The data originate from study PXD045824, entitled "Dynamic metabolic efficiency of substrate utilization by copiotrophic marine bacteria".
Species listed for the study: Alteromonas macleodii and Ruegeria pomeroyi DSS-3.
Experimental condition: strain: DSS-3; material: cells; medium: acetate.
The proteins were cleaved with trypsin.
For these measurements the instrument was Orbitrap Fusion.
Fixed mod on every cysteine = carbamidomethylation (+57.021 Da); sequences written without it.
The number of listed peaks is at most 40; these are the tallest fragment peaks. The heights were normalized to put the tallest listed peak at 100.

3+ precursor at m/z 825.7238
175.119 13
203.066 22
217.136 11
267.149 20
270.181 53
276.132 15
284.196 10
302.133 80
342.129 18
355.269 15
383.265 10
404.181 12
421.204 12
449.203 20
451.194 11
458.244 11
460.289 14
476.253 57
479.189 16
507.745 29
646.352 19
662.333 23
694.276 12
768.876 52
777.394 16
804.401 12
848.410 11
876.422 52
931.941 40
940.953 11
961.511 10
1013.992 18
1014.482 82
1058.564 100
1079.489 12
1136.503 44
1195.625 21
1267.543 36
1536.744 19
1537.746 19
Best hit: SDVFFQGSAPEDHPALMGEALTR
Estimated confidence: 99%
Modifications: none | Calculated monoisotopic mass: 2474.1536 Da | Error: -1.6 ppm | Explained intensity: 54% | Cleavages seen: 13 of 22 | Order not fixed by the main ion series: S1-D2, F5-Q6, G7-S8, P10-D12, A15-L16, G18-E19, A20-T22
Marked peaks:
  175.119 y1
  203.066 b2
  276.132 internal-FQ
  302.133 b3
  342.129 internal-PED
  449.203 b4
  460.289 y4
  479.189 internal-PEDH
  646.352 y6
  768.876 y14^2
  777.394 y7
  804.401 y15^2
  876.422 y17^2
  931.941 y18-NH3^2
  961.511 y9
  1013.992 y19^2
  1058.564 y10
  1195.625 y11
  1536.744 y14
  1537.746 y14+i